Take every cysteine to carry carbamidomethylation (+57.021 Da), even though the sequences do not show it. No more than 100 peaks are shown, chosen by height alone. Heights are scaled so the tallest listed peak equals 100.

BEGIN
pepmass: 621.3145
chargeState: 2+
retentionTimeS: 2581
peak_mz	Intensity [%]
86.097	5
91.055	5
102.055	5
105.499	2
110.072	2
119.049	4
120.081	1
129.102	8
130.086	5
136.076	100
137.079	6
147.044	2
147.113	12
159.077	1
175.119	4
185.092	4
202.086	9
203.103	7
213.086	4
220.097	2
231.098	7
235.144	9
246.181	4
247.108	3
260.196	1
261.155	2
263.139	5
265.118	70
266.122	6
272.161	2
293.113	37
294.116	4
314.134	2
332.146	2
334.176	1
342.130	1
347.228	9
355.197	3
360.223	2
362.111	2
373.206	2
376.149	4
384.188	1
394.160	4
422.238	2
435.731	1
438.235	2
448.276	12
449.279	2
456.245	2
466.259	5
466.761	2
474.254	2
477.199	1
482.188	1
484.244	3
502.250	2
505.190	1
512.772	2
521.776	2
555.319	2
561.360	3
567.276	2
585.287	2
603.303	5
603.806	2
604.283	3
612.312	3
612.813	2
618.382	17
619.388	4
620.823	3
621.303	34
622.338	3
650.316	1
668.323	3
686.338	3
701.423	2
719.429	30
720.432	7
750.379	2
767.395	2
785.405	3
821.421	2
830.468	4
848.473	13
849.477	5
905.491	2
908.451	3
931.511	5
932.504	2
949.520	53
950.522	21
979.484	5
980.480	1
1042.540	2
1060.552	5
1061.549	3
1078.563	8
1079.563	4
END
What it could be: {"VYASAAEQFQK": "probable"}
PTMs: none; Bond coverage: 6 of 10; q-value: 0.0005; Measured neutral mass: 1240.614 Da
Peak annotations: 102.055 imm(E), 120.081 imm(F), 129.102 y1-H2O, 130.086 y1-NH3, 136.076 imm(Y), 137.079 imm(Y) isotope, 147.113 y1, 235.144 a2, 263.139 b2, 334.176 b3, 422.238 y3, 612.312 parent-H2O(2+), 612.813 parent-H2O(2+) isotope, 750.379 y6, 821.421 y7, 908.451 y8, 979.484 y9, 980.480 y9 isotope

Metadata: Organism of origin: Segatella baroniae B14. Recorded for this sample: strain: B14; material: cells; medium: M2-B. Proteins were cut into peptides with trypsin. The fragmentation method was HCD, and the measurements were made on Q Exactive HF.